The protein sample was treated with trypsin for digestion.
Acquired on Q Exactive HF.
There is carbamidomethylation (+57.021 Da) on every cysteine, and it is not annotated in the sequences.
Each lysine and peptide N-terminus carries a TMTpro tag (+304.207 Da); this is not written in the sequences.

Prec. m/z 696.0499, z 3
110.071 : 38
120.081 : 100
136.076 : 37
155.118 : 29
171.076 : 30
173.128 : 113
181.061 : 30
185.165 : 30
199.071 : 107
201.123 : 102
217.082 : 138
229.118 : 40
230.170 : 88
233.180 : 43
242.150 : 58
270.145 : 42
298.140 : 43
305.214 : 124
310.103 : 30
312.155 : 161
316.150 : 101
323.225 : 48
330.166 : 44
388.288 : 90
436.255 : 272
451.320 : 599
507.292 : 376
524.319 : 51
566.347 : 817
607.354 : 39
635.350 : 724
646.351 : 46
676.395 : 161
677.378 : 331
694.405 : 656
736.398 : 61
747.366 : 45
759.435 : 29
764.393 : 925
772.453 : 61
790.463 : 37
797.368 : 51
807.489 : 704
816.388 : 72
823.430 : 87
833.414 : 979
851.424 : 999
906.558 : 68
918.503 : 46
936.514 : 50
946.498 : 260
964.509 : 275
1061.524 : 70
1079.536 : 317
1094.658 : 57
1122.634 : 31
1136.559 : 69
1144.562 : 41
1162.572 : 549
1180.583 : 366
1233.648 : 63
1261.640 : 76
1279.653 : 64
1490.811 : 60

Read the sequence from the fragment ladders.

The precursor at m/z 696.0499, charge 3+, has a neutral mass of 2085.128 Da.

y series, reading in from the C-terminus, initial value water plus a proton (19.018):
y1 451.320: +432.302 = K(+304.21)
y2 566.347: +115.027 = D
y3 694.405: +128.058 = Q
y4 807.489: +113.084 = L/I
y5 906.558: +99.069 = V
y7 1122.634: +216.076 = a gap (could be D + T, or E + S, in either order)
Gap between the last y ion and the whole peptide (MH+): 963.50 = unidentified residues

The b-ion series, read from the N-terminus, with a start of 1.007 (one proton):
b1 436.255: +435.248 = M with the terminal +304.21
b2 507.292: +71.037 = A
b3 635.350: +128.058 = Q
b4 764.393: +129.043 = E
b5 851.424: +87.031 = S
b6 964.509: +113.085 = L/I
b7 1079.536: +115.027 = D
b8 1180.583: +101.047 = T
b9 1279.653: +99.070 = V

The peptide MAQESLDTVLQDK is the match, with a theoretical mass of 2085.127 Da. The ladders do not distinguish L from I.

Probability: 99%
Assignments: 851.424 = b5+; 833.414 = b5-H2O+; 764.393 = b4+; 566.347 = y2+; 635.350 = b3+; 807.489 = y4+; 694.405 = y3+; 451.320 = y1+; 1162.572 = b8-H2O+; 507.292 = b2+; 1180.583 = b8+; 677.378 = y3-NH3+; 1079.536 = b7+; 964.509 = b6+; 436.255 = b1+; 946.498 = b6-H2O+; 312.155 = internal ESL-H2O; 676.395 = y3-H2O+; 217.082 = internal ES; 305.214 = intact tag; 173.128 = internal SL-CO; 199.071 = internal ES-H2O; 201.123 = internal SL; 316.150 = internal SLD; 823.430 = a5+; 1261.640 = b9-H2O+; 1061.524 = b7-H2O+; 906.558 = y5+; 1279.653 = b9+; 736.398 = a4+; 242.150 = internal LQ; 936.514 = a6+; 747.366 = b4-NH3+; 330.166 = internal ESL; 298.140 = internal SLD-H2O; 229.118 = internal LD; 607.354 = a3+; 790.463 = y4-NH3+; 1122.634 = y7+